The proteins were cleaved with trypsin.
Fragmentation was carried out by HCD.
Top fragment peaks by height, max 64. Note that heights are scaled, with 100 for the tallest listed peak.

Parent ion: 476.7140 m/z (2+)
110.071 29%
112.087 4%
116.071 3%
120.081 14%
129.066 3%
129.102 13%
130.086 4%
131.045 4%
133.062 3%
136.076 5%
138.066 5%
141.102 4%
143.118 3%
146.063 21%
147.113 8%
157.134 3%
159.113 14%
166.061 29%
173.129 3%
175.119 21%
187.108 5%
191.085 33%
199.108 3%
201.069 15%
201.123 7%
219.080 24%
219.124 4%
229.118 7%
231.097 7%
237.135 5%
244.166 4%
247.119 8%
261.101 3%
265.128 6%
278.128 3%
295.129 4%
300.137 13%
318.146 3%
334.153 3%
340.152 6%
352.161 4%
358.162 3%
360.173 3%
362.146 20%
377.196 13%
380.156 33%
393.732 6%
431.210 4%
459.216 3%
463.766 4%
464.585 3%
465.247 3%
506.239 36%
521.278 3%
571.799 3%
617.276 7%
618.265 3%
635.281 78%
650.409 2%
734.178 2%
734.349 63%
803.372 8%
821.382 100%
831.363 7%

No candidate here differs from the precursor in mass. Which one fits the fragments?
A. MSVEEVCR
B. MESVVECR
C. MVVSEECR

A, which is MSVEEVCR. Per candidate, the matched b and y ions number 9 for A, 4 for B and 3 for C.

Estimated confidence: high
Peaks accounted for: [(821.382, "y7"), (635.281, "y5"), (734.349, "y6"), (506.239, "y4"), (191.085, "a2"), (219.080, "b2"), (175.119, "y1"), (201.069, "b2-H2O"), (159.113, "int SV-CO"), (377.196, "y3"), (300.137, "b3-H2O"), (803.372, "y7-H2O"), (229.118, "int VE"), (201.123, "int VE-CO"), (617.276, "y5-H2O"), (340.152, "int VEE-H2O"), (187.108, "int SV"), (112.087, "immonium R-NH3"), (278.128, "y2"), (261.101, "y2-NH3"), (360.173, "y3-NH3"), (318.146, "b3"), (358.162, "int VEE")]